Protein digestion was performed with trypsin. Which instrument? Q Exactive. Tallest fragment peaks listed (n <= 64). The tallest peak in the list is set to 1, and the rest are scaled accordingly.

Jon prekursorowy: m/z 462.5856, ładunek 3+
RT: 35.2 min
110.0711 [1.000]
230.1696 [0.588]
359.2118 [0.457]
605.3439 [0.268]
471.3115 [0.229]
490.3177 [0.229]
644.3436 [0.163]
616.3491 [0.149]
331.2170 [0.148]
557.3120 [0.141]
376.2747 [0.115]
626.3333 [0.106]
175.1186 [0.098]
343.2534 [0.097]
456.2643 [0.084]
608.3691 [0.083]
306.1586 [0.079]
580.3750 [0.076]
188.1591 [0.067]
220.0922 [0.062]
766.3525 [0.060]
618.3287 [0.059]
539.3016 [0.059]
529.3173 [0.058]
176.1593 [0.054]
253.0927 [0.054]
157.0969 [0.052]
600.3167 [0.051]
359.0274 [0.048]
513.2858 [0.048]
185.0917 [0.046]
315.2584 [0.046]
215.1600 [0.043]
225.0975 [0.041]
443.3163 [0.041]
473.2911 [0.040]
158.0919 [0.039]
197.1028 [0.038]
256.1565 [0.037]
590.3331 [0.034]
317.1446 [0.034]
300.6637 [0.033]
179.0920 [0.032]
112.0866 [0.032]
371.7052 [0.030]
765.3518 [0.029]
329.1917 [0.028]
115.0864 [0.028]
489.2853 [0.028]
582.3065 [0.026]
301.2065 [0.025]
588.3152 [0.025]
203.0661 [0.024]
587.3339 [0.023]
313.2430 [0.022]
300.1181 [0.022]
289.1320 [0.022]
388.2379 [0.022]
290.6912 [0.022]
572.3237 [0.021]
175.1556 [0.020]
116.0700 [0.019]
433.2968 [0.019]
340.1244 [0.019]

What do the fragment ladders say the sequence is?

The precursor m/z of 462.5856 at charge 3+ translates to a neutral mass of 1384.735 Da.

y ions: C-terminus first, starting mass water plus a proton (19.018):
y1 376.2747: +357.2569 = K(+229.16)
y2 490.3177: +114.0430 = N
y3 605.3439: +115.0262 = D
Gap between the last y ion and the whole peptide (MH+): 780.40 = unidentified residues

b series (read from the N-terminus; start 1.007, a proton):
b1 359.2118: +358.2045 = E with the terminal +229.16
b2 456.2643: +97.0525 = P
b3 557.3120: +101.0477 = T
b4 644.3436: +87.0316 = S

b 644.3436 plus y 605.3439 differs from the neutral mass plus two protons by 137.06 = H

Peptide matched to the spectrum: (+229.16)-EPTSHDNK(+229.16), computed mass 1384.735 Da.

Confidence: confident
Annotated peaks: 376.2747 = y1+, 490.3177 = y2+, 605.3439 = y3+, 371.7052 = y4++, 359.2118 = b1+, 456.2643 = b2+, 557.3120 = b3+, 644.3436 = b4+, 473.2911 = y2-NH3+, 587.3339 = y3-H2O+, 588.3152 = y3-NH3+, 539.3016 = b3-H2O+, 626.3333 = b4-H2O+, 331.2170 = a1+, 529.3173 = a3+, 616.3491 = a4+, 197.1028 = internal SH-CO, 225.0975 = internal SH, 253.0927 = internal HD, 340.1244 = internal SHD, 110.0711 = immonium H, 230.1696 = cleaved tag